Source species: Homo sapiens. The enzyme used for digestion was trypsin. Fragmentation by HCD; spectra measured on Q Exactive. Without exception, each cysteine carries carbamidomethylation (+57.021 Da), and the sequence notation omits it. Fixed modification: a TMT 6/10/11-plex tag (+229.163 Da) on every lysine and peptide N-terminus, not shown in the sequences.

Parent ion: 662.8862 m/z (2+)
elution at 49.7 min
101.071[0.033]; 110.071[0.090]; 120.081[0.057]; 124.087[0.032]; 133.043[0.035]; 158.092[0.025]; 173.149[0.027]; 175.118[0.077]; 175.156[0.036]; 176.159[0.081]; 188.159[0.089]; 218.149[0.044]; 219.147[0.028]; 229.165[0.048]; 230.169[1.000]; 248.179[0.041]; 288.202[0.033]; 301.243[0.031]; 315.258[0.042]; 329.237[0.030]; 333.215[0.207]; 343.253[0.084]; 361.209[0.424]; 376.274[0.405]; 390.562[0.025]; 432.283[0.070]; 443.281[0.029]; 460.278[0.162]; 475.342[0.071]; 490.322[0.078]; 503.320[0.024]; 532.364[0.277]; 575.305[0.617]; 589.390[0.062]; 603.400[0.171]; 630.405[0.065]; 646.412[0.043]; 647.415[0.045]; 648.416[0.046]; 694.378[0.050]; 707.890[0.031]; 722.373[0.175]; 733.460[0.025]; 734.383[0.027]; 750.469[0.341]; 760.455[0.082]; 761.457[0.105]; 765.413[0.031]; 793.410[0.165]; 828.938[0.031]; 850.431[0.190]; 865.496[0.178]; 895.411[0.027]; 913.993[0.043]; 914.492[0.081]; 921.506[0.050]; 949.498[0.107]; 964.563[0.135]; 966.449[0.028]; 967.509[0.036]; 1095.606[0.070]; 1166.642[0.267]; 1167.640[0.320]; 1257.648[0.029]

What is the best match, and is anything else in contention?
MVDFAGVK
Match confidence: very strong, 99%

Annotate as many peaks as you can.
- y1, 376.274
- y2, 475.342
- y3, 532.364
- y4, 603.400
- y5, 750.469
- y6, 865.496
- y7, 964.563
- b1, 361.209
- b2, 460.278
- b3, 575.305
- b4, 722.373
- b5, 793.410
- b6, 850.431
- b7, 949.498
- a1, 333.215
- a2, 432.283
- a4, 694.378
- a5, 765.413
- a7, 921.506
- Imm-F, 120.081
- whole tag, 230.169

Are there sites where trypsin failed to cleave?
The peptide contains none.

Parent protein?
Catechol O-methyltransferase (COMT, P21964), residues 152 to 159.

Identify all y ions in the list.
y1, y2, y3, y4, y5, y6 and y7.